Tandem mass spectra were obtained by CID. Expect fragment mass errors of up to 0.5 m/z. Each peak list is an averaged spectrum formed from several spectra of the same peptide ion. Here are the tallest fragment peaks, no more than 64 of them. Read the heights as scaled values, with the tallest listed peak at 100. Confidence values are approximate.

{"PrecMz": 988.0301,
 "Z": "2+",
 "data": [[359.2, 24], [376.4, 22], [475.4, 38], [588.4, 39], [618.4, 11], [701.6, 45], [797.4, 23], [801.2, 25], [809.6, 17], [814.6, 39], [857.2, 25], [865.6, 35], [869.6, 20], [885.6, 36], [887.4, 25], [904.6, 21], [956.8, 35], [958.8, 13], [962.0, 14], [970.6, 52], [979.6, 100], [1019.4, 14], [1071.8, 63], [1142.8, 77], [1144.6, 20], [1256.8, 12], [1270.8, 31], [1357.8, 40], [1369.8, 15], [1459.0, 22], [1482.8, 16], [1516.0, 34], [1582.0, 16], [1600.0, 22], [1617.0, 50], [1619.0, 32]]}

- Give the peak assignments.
  y4 (376.4), y5 +V (475.4), y6 +I (588.4), y7 +L (701.6), y8 +L (814.6), y9 +A (885.6), y10 +A (956.8), y11 +D (1071.8), y12 +A (1142.8), y13 +Q (1270.8), y14 +S (1357.8), y15 +T (1459.0), y16 +G (1516.0), y17 +T (1617.0), y18++ +I (865.6), b3 +NMI (359.2), b6 +TGT (618.4), b9 +SQA (904.6), b10 +D (1019.4), b16 (1600.0), b9-NH3 (887.4), b12-NH3 (1144.6), b13-H2O (1256.8), b14-H2O (1369.8), b15-H2O (1482.8), b16-H2O (1582.0)

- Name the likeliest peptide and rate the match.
  1. NMITGTSQADAALLIVSAAK - high, 99%

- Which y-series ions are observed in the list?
  y4, y5, y6, y7, y8, y9, y10, y11, y12, y13, y14, y15, y16, y17 and y18.

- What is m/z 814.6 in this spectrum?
  m/z 814.6: y8, the last 8 residues (LLIVSAAK), charge 1+.